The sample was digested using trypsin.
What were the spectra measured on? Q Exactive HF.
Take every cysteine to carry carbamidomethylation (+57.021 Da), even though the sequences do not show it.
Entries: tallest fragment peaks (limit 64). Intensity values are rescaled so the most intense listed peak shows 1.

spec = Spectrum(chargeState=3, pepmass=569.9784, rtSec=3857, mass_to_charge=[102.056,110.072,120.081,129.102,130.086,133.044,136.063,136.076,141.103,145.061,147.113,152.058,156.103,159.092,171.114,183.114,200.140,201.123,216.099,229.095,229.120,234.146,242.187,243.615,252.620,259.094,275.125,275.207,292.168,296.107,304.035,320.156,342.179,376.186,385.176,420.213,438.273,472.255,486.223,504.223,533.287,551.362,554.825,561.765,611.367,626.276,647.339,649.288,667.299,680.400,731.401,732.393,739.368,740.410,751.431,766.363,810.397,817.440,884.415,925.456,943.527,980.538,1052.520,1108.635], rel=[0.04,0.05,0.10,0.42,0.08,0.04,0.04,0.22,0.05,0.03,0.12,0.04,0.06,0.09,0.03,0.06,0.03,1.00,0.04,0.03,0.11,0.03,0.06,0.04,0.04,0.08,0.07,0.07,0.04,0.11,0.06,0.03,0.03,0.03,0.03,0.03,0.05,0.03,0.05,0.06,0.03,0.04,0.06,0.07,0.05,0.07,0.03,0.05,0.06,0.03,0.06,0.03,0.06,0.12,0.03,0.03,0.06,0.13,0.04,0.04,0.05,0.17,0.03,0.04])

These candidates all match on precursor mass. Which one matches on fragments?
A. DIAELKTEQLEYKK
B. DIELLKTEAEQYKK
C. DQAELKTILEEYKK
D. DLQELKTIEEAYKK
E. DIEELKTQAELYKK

DIEELKTQAELYKK, listed as E.

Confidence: secure
Labelled peaks:
147.11  y1
275.21  y2
438.27  y3
551.36  y4
680.40  y5
751.43  y6
980.54  y8
1108.64  y9
554.83  y9(2+)
611.37  y10(2+)
740.41  y12(2+)
229.12  b2
129.10  y1-H2O
130.09  y1-NH3
731.40  y12-H2O(2+)
201.12  a2
242.19  int(LK)
259.09  int(EE)
292.17  int(YK)
102.06  imm E
136.08  imm Y